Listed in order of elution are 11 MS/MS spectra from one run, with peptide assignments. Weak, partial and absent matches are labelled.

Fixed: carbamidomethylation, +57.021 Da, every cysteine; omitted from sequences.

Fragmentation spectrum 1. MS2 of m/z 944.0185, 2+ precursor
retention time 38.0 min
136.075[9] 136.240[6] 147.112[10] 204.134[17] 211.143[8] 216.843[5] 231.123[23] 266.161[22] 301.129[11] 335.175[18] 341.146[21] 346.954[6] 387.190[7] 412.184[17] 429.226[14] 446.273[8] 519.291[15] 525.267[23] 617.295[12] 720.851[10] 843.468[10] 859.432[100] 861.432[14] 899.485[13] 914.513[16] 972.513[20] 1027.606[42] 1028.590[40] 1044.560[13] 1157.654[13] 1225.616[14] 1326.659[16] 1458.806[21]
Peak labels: 147.112: y1 | 204.134: y2 | 335.175: y3 | 519.291: y5 | 859.432: y9 | 972.513: y10 | 266.161: b2 | 429.226: b3 | 617.295: b5 | 843.468: b7 | 914.513: b8 | 1027.606: b9 | 211.143: internal IP | 301.129: internal HY | 341.146: internal PAGD | 412.184: internal PAGDA | 525.267: internal PAGDAI | 136.075: imm(Y)
Best match: KHYTSILAIPAGDAIMGK with an M+1 precursor
Assignment confidence: 0.99
Other candidates: none
Calculated mass: 1885.0132 Da
Taxon: Pseudoramibacter alactolyticus

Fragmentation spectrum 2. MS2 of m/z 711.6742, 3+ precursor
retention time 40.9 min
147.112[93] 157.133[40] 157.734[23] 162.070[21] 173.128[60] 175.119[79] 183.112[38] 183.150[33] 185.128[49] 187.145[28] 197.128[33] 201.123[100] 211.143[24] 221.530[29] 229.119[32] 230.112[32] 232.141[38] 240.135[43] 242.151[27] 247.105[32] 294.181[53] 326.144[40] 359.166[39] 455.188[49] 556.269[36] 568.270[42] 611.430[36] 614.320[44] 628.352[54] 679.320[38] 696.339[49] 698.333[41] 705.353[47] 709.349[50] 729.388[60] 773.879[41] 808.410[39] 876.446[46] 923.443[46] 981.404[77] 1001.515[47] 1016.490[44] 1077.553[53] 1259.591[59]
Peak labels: 147.112: y1 | 294.181: y2 | 556.269: y4 | 981.404: y7 | 326.144: b3 | 455.188: b4 | 568.270: b5 | 696.339: b6 | 698.333: b12-H2O²⁺
Best match: TSHEIQKVEVM[Oxidation]DYDFFK with an M+1 precursor
Assignment confidence: 0.99
Other candidates: none
Calculated mass: 2130.9932 Da
Taxon: Pseudoramibacter alactolyticus

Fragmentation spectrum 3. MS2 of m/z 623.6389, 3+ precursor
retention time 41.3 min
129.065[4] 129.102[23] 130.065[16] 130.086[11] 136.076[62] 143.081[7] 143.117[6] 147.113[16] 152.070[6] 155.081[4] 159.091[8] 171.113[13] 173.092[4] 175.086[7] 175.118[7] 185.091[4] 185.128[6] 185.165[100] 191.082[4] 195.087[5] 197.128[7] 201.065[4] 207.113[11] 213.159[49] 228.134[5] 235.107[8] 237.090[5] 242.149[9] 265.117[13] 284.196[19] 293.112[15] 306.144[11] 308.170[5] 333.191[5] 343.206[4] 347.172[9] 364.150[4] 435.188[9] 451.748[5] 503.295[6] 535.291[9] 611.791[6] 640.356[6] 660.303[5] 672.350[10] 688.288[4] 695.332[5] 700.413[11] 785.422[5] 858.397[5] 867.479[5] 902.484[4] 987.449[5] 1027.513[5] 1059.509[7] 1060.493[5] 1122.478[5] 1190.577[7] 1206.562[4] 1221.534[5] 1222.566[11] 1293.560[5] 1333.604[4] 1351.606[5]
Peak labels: 147.113: y1 | 535.291: y4 | 672.350: y5 | 785.422: y6 | 1059.509: y8 | 1222.566: y9 | 611.791: y9²⁺ | 1351.606: y10 | 213.159: b2 | 284.196: b3 | 129.102: y1-H2O | 130.086: y1-NH3 | 347.172: y2-H2O | 1333.604: y10-H2O | 185.165: a2 | 143.081: internal AA | 143.117: internal VA-CO | 171.113: internal VA | 195.087: internal HG | 207.113: internal AY-CO | 228.134: internal NL | 235.107: internal AY | 242.149: internal VAA | 265.117: internal YE-CO | 293.112: internal YE | 306.144: internal AAY | 308.170: internal LHG | 364.150: internal AYE | 435.188: internal AAYE | 136.076: imm(Y) | 159.091: imm(W)
Best match: LVAAYEYCNLHGLW[Dioxidation]K
Assignment confidence: 0.30
Other candidates: none

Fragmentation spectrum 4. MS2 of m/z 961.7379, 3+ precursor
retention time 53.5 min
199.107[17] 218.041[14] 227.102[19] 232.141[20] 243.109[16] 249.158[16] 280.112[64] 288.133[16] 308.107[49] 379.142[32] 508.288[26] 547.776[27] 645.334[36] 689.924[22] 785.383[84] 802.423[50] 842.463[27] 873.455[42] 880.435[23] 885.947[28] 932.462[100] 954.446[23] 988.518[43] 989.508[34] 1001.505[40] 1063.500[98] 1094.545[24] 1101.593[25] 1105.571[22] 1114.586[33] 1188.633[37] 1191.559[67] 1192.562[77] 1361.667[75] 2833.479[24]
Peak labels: 508.288: y4 | 932.462: y8 | 1063.500: y9 | 1191.559: y10 | 1361.667: y12 | 308.107: b2 | 379.142: b3 | 280.112: a2 | 1192.562: y10+i
Best match: CFASDTAM[Oxidation]ECTTEAVQMFGGYGYIR with an M+2 precursor
Assignment confidence: 0.90
Other candidates: none
Calculated mass: 2880.1863 Da
Taxon: Pseudoramibacter alactolyticus

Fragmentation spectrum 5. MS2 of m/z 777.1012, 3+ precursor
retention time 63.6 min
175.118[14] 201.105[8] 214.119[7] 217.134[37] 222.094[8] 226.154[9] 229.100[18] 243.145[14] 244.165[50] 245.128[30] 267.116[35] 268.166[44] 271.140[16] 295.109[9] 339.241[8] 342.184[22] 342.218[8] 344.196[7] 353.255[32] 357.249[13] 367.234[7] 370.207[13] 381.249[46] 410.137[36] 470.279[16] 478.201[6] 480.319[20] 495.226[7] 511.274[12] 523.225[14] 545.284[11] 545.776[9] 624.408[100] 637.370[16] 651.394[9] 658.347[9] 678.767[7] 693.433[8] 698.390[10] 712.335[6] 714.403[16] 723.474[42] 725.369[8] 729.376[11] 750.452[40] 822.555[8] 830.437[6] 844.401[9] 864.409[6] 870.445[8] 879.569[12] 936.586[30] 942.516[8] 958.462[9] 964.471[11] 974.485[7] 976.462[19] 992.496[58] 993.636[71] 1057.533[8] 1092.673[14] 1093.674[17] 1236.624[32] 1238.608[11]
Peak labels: 244.165: y2 | 357.249: y3 | 624.408: y6 | 723.474: y7 | 822.555: y8 | 879.569: y9 | 936.586: y10 | 1092.673: y12 | 295.109: b2 | 410.137: b3 | 523.225: b4 | 992.496: b8 | 545.284: b9²⁺ | 1236.624: b10 | 725.369: b13²⁺ | 226.154: y2-H2O | 339.241: y3-H2O | 974.485: b8-H2O | 267.116: a2 | 495.226: a4 | 214.119: internal VGG | 268.166: internal PGL | 271.140: internal VGGG | 342.184: internal PML | 344.196: internal PFV | 367.234: internal VPGL | 381.249: internal PGLI | 470.279: internal LKPM | 1093.674: y12+i
Best match: MYDLKPMLPFVGGGVVPGLIPK with an M+1 precursor
Assignment confidence: 0.99
Other candidates: none
Calculated mass: 2327.2786 Da
Taxon: Pseudoramibacter alactolyticus

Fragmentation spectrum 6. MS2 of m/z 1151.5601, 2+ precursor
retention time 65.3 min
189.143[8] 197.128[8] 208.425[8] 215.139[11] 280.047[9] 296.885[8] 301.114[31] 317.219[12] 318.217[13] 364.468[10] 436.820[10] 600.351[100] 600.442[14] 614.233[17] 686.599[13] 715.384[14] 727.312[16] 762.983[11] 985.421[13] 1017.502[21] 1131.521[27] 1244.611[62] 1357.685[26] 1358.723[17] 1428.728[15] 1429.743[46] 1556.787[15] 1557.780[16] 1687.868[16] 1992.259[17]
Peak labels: 317.219: y3 | 600.351: y5 | 715.384: y6 | 1131.521: y10 | 1244.611: y11 | 1357.685: y12 | 1428.728: y13 | 1556.787: y14 | 1687.868: y15 | 727.312: b7-H2O | 301.114: internal N[Deamidated]GQ | 1429.743: y13+i | 1557.780: y14+i
Best match: EAIN[Deamidated]GQMQAILDEATDPWGIK with an M+1 precursor
Assignment confidence: 0.85
Other candidates: none
Calculated mass: 2300.0995 Da
Taxon: Pseudoramibacter alactolyticus

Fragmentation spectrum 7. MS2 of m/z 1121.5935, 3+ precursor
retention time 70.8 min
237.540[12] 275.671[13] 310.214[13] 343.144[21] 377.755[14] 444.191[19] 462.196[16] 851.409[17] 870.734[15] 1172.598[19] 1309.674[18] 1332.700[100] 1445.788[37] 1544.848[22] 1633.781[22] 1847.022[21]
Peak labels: 851.409: y7 | 1332.700: y12 | 1445.788: y13 | 1544.848: y14 | 462.196: b4 | 343.144: b3-H2O | 444.191: b4-H2O | 310.214: internal LPV
Best match: CSLTVALPVISAM[Oxidation]GVETAVIPTAVLSTHTMFK with an M+2 precursor
Assignment confidence: 0.55
Other candidates: CSLTVALP[Oxidation]VISAMGVETAVIPTAVLSTHTMFK with an M+2 precursor - 0.05

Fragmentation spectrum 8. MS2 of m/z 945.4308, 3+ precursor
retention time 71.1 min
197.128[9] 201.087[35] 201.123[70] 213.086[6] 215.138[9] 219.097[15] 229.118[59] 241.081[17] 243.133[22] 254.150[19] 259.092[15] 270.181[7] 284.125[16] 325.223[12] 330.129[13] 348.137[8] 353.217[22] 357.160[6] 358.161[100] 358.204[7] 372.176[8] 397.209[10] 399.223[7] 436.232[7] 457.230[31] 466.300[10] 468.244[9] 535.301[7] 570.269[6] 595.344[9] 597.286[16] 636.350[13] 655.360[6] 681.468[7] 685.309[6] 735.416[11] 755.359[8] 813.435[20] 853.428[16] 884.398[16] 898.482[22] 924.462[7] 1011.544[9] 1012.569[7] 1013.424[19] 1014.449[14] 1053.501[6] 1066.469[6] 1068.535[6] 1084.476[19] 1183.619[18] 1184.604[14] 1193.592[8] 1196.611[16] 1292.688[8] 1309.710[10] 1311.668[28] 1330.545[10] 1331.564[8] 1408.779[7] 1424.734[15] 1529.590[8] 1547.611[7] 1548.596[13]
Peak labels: 219.097: y2 | 348.137: y3 | 813.435: y8 | 229.118: b2 | 358.161: b3 | 457.230: b4 | 853.428: b8 | 924.462: b9 | 1053.501: b10 | 201.087: y2-H2O | 330.129: y3-H2O | 201.123: a2 | 254.150: internal PVG | 270.181: internal GVI | 284.125: internal PAD | 353.217: internal PVGV | 357.160: internal CPV | 372.176: internal IEE | 397.209: internal EVPA | 399.223: internal GVIE | 466.300: internal PVGVI | 468.244: internal PADIA | 595.344: internal PVGVIE | 597.286: internal PADIAE
Best match: DIEVPADIAESAEEAM[Oxidation]DGCPVGVIEEA with an M+2 precursor
Assignment confidence: 0.90
Other candidates: none
Calculated mass: 2831.2365 Da
Taxon: Pseudoramibacter alactolyticus

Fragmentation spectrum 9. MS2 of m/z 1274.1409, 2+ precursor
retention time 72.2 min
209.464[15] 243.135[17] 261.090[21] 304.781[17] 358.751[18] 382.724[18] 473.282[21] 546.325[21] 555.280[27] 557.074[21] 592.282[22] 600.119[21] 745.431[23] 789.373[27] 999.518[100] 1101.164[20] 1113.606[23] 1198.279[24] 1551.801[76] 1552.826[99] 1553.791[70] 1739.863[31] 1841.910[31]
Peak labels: 555.280: y5 | 789.373: y7 | 999.518: y9 | 1551.801: y14 | 1739.863: y16 | 592.282: b5
Best match: AFMELLTGMPENVLPLYAYSASK with an M+2 precursor
Assignment confidence: 0.90
Other candidates: none
Calculated mass: 2544.2644 Da
Taxon: Pseudoramibacter alactolyticus

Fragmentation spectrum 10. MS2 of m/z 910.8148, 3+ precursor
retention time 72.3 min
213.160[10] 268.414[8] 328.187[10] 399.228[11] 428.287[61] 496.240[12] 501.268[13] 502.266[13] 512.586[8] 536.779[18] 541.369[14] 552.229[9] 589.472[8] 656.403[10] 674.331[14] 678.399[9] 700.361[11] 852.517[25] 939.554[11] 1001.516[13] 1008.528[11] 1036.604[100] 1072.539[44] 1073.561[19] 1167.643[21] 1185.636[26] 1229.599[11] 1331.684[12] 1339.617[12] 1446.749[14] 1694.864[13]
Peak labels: 428.287: y4 | 541.369: y5 | 656.403: y6 | 852.517: y8 | 939.554: y9 | 1036.604: y10 | 1167.643: y11 | 399.228: b4 | 674.331: b6 | 1001.516: b9 | 1072.539: b10 | 536.779: b10²⁺ | 1185.636: b11 | 700.361: b13²⁺ | 213.160: internal LV | 328.187: internal LVD | 496.240: internal PSPVD
Best match: NKGVQM[Oxidation]LVDAIVDYMPSPVDIPAIK with an M+1 precursor
Assignment confidence: 0.99
Other candidates: none
Calculated mass: 2728.4180 Da
Taxon: Pseudoramibacter alactolyticus

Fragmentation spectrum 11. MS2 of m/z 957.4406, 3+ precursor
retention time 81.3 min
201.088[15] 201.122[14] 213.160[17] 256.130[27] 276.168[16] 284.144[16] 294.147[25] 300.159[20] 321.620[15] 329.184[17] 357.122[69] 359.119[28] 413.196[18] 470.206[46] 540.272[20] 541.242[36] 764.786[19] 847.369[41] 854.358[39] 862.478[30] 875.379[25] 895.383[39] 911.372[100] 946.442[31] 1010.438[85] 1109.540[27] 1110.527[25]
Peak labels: 276.168: y2 | 854.358: y7 | 911.372: y8 | 1010.438: y9 | 875.379: b8 | 946.442: y9-CH4SO | 357.122: b3-NH3 | 470.206: b4-NH3 | 541.242: b5-NH3 | 213.160: internal VL | 359.119: internal GDAD
Best match: CVNLAADMIMAGDADVLVVGGM[Oxidation]ENMTR with an M+1 precursor
Assignment confidence: 0.40
Other candidates: CVNLAADMIMAGDADVLVVGGMENM[Oxidation]TR with an M+1 precursor - 0.20

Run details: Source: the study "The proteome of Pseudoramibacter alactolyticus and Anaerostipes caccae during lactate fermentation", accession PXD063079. Species in the dataset: Anaerostipes caccae and Pseudoramibacter alactolyticus. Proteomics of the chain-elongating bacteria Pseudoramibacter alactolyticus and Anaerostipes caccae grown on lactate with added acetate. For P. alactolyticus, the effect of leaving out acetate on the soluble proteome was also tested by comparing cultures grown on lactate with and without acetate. Mid-exponential cell pellets lysed by bead beating in deoxycholate/B-PER, TCA precipitation, reduction/alkylation, trypsin digestion, C18 tip cleanup; label-free nanoLC-MS/MS on Q Exactive, C18, positive mode, Top10 DDA. Conditions of this sample: material: cells; time: mid-exponential phase. Peptides were generated by digestion with trypsin. Run on Q Exactive, fragmented with HCD.